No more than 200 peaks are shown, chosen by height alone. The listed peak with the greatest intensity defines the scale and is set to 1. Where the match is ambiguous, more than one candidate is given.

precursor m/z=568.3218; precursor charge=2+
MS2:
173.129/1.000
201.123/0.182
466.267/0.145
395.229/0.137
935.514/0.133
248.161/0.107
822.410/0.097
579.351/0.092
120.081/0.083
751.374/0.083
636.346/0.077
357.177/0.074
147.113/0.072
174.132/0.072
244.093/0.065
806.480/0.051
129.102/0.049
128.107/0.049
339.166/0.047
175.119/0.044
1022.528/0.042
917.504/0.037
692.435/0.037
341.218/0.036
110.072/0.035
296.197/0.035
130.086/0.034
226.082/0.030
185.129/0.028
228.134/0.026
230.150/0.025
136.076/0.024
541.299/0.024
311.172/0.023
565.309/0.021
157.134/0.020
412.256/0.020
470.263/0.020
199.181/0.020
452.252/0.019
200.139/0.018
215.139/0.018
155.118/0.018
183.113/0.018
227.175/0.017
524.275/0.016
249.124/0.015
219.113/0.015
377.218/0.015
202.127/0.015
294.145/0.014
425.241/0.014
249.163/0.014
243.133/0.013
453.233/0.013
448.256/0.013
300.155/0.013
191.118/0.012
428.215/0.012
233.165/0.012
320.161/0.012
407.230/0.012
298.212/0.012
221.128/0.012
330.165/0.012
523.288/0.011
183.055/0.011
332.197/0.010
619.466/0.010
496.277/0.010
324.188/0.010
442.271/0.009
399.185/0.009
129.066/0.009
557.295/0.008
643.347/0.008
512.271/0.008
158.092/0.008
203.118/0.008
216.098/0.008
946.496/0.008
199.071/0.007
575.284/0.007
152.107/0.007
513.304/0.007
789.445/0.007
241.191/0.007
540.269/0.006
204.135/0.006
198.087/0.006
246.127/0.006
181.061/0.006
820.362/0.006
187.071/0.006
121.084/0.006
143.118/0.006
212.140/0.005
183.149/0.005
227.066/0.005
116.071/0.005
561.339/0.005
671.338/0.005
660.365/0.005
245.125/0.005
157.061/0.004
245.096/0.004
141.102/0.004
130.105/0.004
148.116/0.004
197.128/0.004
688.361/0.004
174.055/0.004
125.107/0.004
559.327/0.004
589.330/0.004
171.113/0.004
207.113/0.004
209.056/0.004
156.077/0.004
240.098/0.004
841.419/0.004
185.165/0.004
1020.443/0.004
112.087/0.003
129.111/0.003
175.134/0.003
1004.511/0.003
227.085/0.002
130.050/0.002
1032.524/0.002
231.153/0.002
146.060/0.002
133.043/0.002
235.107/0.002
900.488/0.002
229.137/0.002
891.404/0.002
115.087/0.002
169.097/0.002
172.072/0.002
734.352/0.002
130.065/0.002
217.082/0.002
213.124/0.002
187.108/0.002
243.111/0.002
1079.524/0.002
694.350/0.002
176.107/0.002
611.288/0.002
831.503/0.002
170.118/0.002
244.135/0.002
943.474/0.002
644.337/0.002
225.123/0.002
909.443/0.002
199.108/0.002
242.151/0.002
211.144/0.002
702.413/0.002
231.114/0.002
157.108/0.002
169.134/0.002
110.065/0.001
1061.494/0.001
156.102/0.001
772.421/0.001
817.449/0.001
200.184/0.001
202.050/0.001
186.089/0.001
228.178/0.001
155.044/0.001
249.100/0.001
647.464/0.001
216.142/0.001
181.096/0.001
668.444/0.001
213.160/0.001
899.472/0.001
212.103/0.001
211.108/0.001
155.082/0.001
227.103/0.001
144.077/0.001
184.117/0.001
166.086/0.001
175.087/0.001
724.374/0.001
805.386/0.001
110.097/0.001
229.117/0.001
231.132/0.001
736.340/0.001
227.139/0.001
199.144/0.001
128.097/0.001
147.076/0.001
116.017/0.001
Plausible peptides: {"SIENLLAFTK": 0.99}
Theoretical neutral mass: 1134.6285 Da
Mass error: +0.5 ppm
Intensity explained: 73%
Protein's organism: Spodoptera frugiperda
Measured neutral mass: 1134.629 Da
Cleavage: one end was not made by the enzyme
Peaks accounted for:
Imm-F: 120.081
Imm-F iso1: 121.084
y1-H2O: 129.102
y1-NH3: 130.086
y1: 147.113
y1 iso1: 148.116
int(LA-CO): 157.134
a2: 173.129
a2 iso1: 174.132
a2 iso2: 175.134
b2-H2O: 183.113
b2-H2O iso1: 184.117
int(LA): 185.129
int(AF-CO): 191.118
int(LL-CO): 199.181
int(NL-CO): 200.139
int(LL-CO) iso1: 200.184
b2: 201.123
b2 iso1: 202.127
int(IE-CO): 215.139
int(EN-CO): 216.098
int(IE-CO) iso1: 216.142
int(AF): 219.113
int(FT-CO): 221.128
int(IE-H2O): 225.123
int(EN-H2O): 226.082
int(EN-H2O) iso1: 227.085
int(LL): 227.175
int(NL): 228.134
int(LL) iso1: 228.178
int(NL) iso1: 229.137
y2-H2O: 230.150
int(FT-H2O): 231.114
y2-NH3: 231.132
y2-H2O iso1: 231.153
int(IE): 243.133
int(EN): 244.093
int(IE) iso1: 244.135
int(EN) iso1: 245.096
y2: 248.161
int(FT): 249.124
y2 iso1: 249.163
int(LLA): 298.212
int(AFT): 320.161
b3: 330.165
int(LAF): 332.197
int(IEN-H2O): 339.166
int(NLL): 341.218
int(IEN): 357.177
y3-H2O: 377.218
y3: 395.229
int(NLLA): 412.256
y4-H2O: 448.256
y4: 466.267
int(IENL): 470.263
b5-NH3: 540.269
b5: 557.295
y5-H2O: 561.339
y5: 579.351
y6: 692.435
y7-NH3: 789.445
y7: 806.480
y8-H2O: 917.504
y8: 935.514

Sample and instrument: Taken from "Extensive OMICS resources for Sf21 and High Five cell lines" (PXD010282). The study's record names Spodoptera frugiperda and Trichoplusia ni. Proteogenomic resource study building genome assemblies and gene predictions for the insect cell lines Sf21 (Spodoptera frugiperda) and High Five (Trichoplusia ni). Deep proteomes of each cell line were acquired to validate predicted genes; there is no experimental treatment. Sample conditions: strain: Sf21; material: cells; extract: tryptic peptides, high pH reversed-phase prefractionated; method: MaxQuant Andromeda peak list, HCD FTMS. Digestion was done with trypsin. Fragments with a clear isotope pattern were recalculated as singly charged ions.